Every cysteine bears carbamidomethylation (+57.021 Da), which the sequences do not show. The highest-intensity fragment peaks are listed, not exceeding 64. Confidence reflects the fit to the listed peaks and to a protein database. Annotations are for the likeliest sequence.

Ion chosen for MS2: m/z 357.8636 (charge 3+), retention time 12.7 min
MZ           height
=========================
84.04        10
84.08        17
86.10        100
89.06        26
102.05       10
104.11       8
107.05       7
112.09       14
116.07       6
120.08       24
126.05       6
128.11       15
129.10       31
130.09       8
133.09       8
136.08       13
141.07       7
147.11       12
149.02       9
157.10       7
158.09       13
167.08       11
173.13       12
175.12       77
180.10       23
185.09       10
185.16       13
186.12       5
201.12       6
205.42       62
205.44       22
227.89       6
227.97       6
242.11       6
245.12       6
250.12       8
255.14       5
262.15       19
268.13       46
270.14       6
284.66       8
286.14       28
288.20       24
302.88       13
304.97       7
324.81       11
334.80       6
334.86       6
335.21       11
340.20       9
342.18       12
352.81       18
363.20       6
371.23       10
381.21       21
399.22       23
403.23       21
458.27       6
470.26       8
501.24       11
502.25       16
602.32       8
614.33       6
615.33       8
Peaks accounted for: 86.10 is immonium L/I, 112.09 is immonium R-NH3, 157.10 is a2+, 158.09 is y1-NH3+, 167.08 is b2-H2O+, 175.12 is y1+, 180.10 is y3++, 185.09 is b2+, 245.12 is y2-NH3+, 262.15 is y2+, 268.13 is b3-H2O+, 286.14 is b3+, 342.18 is y3-NH3+, 371.23 is a4+, 381.21 is b4-H2O+, 399.22 is b4+, 458.27 is y4+, 470.26 is b5+, 602.32 is y6+
Candidate: [Delta:H(2)C(2)]-ASTLASGVPSR (0.90)
Modified residues: an acetaldehyde adduct on the N-terminus; Theoretical neutral mass: 1070.5720 Da; Precursor error: -2.8 ppm

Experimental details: The material is from Mus musculus. Experimental condition: treatment: anti-DBT antibody pull-down. Proteins were subjected to digestion with trypsin. Tandem mass spectra were obtained on Q Exactive by means of HCD fragmentation.